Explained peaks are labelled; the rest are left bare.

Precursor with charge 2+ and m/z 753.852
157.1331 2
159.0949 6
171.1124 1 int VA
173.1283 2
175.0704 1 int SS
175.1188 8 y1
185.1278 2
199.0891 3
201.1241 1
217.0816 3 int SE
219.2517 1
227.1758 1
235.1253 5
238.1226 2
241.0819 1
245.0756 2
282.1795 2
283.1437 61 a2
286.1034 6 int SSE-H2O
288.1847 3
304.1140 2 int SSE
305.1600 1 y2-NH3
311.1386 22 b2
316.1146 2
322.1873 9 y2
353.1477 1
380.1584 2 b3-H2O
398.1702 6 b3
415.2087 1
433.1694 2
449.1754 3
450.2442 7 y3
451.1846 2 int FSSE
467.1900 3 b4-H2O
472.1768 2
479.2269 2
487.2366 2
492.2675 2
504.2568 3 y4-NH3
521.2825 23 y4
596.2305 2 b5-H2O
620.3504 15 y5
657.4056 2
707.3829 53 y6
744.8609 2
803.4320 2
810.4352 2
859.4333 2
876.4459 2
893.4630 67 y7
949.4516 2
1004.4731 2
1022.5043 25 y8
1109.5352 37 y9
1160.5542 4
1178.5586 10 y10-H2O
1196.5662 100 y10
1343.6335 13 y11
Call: YFSSEWSVAQFR
Match probability: 0.99
PTMs: none | Elemental formula: C71H95N17O20 | Calculated mass: 1505.6939 Da | Explained intensity: 87% | Backbone bonds with an ion: 11 of 11 | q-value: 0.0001 | Precursor neutral mass: 1505.689 Da

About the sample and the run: The sample was taken from Arabidopsis thaliana. Digestion of the proteins employed trypsin. MS used: Q Exactive.